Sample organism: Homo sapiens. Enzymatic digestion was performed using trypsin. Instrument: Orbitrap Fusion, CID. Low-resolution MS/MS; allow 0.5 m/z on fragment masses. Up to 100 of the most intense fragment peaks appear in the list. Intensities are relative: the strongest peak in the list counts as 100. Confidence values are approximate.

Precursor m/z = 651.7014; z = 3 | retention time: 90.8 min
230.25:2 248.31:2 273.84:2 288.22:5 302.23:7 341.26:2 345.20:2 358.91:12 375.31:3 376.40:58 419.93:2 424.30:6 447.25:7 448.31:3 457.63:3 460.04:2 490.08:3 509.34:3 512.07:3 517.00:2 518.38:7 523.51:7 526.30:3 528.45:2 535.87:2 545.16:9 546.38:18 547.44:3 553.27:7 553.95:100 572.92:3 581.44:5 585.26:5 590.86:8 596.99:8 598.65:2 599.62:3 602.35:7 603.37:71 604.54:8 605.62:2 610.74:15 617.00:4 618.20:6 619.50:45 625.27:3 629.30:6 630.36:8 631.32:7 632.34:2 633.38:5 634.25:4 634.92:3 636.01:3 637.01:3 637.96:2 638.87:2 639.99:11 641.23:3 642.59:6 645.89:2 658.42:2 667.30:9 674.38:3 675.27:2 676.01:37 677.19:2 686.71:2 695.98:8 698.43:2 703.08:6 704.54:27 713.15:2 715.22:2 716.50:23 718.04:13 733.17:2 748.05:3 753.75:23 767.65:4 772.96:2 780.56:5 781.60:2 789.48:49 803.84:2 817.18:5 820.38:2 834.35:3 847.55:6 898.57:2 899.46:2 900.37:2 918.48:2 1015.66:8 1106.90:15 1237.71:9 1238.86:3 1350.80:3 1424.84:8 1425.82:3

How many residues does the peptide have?
The peptide is 13 residues long.

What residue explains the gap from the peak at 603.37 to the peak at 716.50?
Gap 113.13: leucine or isoleucine (L/I), residue mass 113.08.

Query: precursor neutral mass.
With 1.00728 as the proton mass, (m/z − 1.00728) × 3 = 1952.082 Da.

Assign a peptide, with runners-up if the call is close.
1. [TMT6plex]-LFQSDTNAMLGK[Acetyl]K[TMT6plex] | near certain

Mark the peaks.
358.91 → y4++
376.40 → y1
460.04 → y6++
518.38 → b7++
545.16 → b8-H2O++
546.38 → y2
547.44 → y2 13C
553.95 → b8++
603.37 → y3
604.54 → y3 13C
619.50 → b9++
667.30 → b10-H2O++ or b10-NH3++
676.01 → b10++
704.54 → b11++
716.50 → y4
789.48 → b12++
820.38 → b5
847.55 → y5
1106.90 → b8
1237.71 → b9
1238.86 → b9 13C
1350.80 → b10

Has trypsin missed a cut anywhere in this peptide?
No missed sites.

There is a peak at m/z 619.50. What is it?
Peak at m/z 619.50, assigned b9++: the first 9 residues (LFQSDTNAM), charge 2+.